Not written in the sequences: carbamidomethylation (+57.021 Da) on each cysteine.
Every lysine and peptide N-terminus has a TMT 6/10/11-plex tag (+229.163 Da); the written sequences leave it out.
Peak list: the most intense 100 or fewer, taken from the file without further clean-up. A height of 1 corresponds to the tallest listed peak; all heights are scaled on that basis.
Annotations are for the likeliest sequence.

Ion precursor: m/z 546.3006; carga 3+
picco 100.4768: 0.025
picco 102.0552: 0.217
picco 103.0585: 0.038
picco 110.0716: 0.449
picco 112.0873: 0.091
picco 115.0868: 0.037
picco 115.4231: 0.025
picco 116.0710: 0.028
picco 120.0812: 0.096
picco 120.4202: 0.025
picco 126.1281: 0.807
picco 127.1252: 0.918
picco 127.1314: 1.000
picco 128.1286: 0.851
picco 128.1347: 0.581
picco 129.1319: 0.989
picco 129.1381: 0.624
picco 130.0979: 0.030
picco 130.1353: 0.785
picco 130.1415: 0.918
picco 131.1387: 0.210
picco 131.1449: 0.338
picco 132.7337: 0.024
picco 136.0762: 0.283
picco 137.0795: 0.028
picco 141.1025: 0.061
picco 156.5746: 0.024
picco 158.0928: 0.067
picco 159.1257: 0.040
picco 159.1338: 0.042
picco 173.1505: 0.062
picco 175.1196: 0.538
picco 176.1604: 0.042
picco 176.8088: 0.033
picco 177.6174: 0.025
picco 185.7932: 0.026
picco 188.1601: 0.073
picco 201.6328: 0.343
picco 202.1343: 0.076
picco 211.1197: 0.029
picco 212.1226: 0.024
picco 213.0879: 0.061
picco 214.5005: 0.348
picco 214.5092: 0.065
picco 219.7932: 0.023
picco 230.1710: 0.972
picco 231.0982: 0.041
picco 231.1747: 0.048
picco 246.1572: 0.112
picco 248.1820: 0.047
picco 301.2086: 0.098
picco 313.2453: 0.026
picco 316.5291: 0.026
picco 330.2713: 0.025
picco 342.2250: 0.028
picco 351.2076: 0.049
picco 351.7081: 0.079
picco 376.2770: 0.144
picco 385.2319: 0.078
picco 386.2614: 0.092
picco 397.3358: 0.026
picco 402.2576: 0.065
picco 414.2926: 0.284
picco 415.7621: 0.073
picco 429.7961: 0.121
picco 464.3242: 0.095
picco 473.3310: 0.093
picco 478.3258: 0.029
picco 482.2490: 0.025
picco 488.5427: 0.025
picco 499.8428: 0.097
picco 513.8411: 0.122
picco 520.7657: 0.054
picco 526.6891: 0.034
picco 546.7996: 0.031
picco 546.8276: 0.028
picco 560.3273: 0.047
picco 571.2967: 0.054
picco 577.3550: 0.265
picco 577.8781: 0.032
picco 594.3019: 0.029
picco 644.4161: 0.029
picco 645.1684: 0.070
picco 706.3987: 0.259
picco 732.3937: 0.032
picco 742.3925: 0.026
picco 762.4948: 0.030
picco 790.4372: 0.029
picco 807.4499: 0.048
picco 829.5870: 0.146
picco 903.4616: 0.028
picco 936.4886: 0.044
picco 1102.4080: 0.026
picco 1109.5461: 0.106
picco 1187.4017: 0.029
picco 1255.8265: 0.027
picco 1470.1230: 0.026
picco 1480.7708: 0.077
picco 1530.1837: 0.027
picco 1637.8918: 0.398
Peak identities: 175.1196 is y(1); 402.2576 is y(3); 201.6328 is y(3)++; 351.2076 is y(6)++; 301.2086 is b(1); 414.2926 is b(2); 577.3550 is b(3); 706.3987 is b(4); 807.4499 is b(5); 936.4886 is b(6); 158.0928 is y(1)-NH3; 385.2319 is y(3)-NH3; 571.2967 is y(5)-NH3; 102.0552 is immonium E; 112.0873 is immonium R-NH3; 136.0762 is immonium Y; 230.1710 is intact tag; 126.1281 is reporter; 127.1252 is reporter; 127.1314 is reporter; 128.1286 is reporter; 128.1347 is reporter; 129.1319 is reporter; 129.1381 is reporter; 130.1353 is reporter; 130.1415 is reporter; 131.1387 is reporter; 131.1449 is reporter; 103.0585 is immonium E iso1; 137.0795 is immonium Y iso1; 202.1343 is y(3)++ iso1; 231.1747 is intact tag iso1
Potential peptides:
#1 ALYETELADARR, very strong, 99%
Formula: C68[13C]4H118N19[15N]O23
Monoisotopic mass: 1635.8783 Da
Mass error: +1.0 ppm
Explained intensity: 73%
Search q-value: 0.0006
Species: Homo sapiens
Stretches of unproven order: L7-D9, A10-R11

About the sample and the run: The specimen is from Homo sapiens. Recorded for this sample: strain: iPSC line with NKX2-1 GFP and SFTPC tdTomato reporters; material: iPSC-derived alveolar epithelial type 2 cells; genotype: doxycycline-inducible KRAS G12D in AAVS1; extract: whole proteome; tmt mix: doxycycline vs vehicle. Digested with trypsin. Acquisition instrument: Q Exactive HF-X. Fragments with a clear isotope pattern were recalculated as singly charged ions.